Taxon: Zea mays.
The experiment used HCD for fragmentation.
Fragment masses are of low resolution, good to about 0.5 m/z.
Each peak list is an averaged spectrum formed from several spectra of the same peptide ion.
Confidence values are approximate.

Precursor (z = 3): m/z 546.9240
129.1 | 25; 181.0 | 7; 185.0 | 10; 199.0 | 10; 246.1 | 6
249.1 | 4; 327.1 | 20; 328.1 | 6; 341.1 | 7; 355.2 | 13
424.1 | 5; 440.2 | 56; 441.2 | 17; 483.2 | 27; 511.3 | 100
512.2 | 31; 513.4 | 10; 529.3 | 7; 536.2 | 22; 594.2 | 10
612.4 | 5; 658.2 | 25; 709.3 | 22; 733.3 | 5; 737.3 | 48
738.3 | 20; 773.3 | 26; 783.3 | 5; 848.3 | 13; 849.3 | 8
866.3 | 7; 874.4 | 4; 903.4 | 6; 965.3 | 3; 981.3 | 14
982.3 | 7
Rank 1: RGILAM[Oxidation]DESNATC[Carbamidomethyl]GK
Estimated confidence: 99%
Next best: n/a
Elemental formula: C64H111N21O25S2; Matched intensity: 78%; Bonds covered: 7 of 14; Order not fixed by the main ion series: R1-I3, S9-N10, A11-K15
Explained peaks:
536.2	y5+
737.3	y7+ +SN
866.3	y8+ +E
981.3	y9+ +D
327.1	b3+ +RGI
440.2	b4+ +L
511.3	b5+ +A
658.2	b6+ +M[Oxidation]
773.3	b7+ +D
848.3	y8-H2O+
709.3	b13-H2O++
483.2	a5+
129.1	a1+ or y1-H2O+
441.2	b4+ isotope
512.2	b5+ isotope
738.3	y7+ isotope
982.3	y9+ isotope